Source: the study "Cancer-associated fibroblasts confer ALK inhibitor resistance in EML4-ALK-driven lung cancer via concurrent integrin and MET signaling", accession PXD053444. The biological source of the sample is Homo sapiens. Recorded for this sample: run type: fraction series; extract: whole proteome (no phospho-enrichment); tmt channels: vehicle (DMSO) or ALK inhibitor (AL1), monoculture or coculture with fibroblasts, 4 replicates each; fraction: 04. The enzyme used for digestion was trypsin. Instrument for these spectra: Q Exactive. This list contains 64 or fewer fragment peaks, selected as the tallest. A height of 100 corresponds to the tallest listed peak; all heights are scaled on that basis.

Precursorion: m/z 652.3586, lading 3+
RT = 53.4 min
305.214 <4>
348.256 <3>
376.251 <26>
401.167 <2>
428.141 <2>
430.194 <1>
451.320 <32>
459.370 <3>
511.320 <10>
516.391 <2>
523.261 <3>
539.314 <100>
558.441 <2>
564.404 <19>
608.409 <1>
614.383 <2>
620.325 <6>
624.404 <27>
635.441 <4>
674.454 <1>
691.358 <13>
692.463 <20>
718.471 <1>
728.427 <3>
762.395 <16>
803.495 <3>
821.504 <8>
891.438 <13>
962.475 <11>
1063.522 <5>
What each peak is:
ion	m/z
y1 +K[TMTpro]	451.320
y2 +L	564.404
y3 +A	635.441
y4 +G	692.463
y5 +E	821.504
b3 +[TMTpro]-DAE	620.325
b4 +A	691.358
b5 +A	762.395
b6 +E	891.438
b7 +A	962.475
b8 +T	1063.522
y4-H2O	674.454
y5-H2O	803.495
int EAAE	401.167
tag ion	305.214
Matches: {"[TMTpro]-DAEAAEATAEGALK[TMTpro]": "99%"}
Monoisotopic mass: 1954.0504 Da; Cleavages seen: 11 of 13; Species: Homo sapiens; Neutral mass: 1954.054 Da; Order not fixed by the main ion series: D1-E3